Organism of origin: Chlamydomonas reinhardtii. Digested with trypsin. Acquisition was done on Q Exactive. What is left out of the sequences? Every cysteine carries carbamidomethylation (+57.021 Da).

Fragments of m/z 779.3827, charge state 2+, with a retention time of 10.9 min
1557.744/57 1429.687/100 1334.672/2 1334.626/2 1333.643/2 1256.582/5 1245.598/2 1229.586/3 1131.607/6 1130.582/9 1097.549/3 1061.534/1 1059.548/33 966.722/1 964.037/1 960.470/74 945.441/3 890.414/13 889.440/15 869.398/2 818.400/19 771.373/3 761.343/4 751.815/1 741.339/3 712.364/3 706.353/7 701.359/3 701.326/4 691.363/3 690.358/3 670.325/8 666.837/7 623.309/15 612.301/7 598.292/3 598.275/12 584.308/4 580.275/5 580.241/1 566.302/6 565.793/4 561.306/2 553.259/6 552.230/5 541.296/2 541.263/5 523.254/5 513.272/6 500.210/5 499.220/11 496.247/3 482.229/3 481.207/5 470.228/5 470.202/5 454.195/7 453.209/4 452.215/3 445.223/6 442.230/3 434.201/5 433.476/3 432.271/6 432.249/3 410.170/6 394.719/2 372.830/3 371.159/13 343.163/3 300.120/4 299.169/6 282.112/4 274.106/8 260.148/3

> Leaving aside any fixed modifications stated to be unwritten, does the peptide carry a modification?
No modification to report.

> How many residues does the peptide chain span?
Length: 15 residues.

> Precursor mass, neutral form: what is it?
The m/z less the proton mass (1.00728), all multiplied by 2, is 1556.751 Da.

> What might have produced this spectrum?
GAPSDAVAAEQEKER
Certainty: 0.99
Alternatives: none in contention

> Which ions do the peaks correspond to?
y3 +KER 432.249, y4 +E 561.306, y6 +EQ 818.400, y7 +A 889.440, y7++ 445.223, y8 +A 960.470, y9 +V 1059.548, y10 +A 1130.582, y10++ 565.793, y11 +D 1245.598, y11++ 623.309, y13 +PS 1429.687, b6 499.220, b7 +V 598.275, b10 +AAE 869.398, y13-H2O++ 706.353, b5-H2O 410.170, b6-H2O 481.207, b7-H2O 580.275, parent 1557.744, PSD internal 300.120, APSD internal 371.159, PSDAV internal 470.228, PSDAVA internal 541.263

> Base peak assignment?
The peak at m/z 1429.687 is y13: the last 13 residues (PSDAVAAEQEKER), charge 1+.